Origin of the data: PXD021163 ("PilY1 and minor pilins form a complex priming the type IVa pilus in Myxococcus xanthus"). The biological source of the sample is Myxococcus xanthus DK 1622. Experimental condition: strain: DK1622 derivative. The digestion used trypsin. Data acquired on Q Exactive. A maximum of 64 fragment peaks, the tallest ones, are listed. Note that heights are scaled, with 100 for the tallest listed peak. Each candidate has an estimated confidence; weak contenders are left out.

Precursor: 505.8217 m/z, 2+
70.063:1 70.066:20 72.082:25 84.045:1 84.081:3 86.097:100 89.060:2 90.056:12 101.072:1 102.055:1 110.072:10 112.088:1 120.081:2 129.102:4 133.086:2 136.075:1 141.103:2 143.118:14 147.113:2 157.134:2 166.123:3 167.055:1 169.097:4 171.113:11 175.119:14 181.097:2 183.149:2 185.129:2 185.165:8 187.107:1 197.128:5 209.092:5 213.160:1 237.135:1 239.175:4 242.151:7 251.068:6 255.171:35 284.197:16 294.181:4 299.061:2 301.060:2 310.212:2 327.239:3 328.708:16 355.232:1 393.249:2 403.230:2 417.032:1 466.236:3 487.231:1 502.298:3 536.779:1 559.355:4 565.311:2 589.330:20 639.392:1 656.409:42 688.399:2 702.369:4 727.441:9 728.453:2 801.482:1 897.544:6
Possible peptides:
#1 LGLAPALSLR, probability 99%
PTMs: none
Formula: C46H83N13O12
Calculated mass: 1009.6284 Da
Precursor error: +0.4 ppm
Intensity explained: 58%
Bonds covered: 6 of 9
Protein: Lipoprotein (MXAN_4344, Q1D4A6)
Position in protein: 139-148
Organism: Myxococcus xanthus
Residues whose order the peaks leave open: A6-L9
Peak identities: 86.097 = Imm-L/I | 656.409 = y(6) | 70.066 = Imm-P | 328.708 = y(6)²⁺ | 284.197 = b(3) | 175.119 = y(1) | 143.118 = a(2) | 171.113 = b(2) | 727.441 = y(7) | 242.151 = int. GLA | 897.544 = y(9) | 169.097 = int. AP | 559.355 = y(5) | 327.239 = a(4) | 185.129 = int. LA | 157.134 = int. LA-CO | 141.103 = int. AP-CO | 355.232 = b(4) | 112.088 = Imm-R-NH3 | 639.392 = y(6)-NH3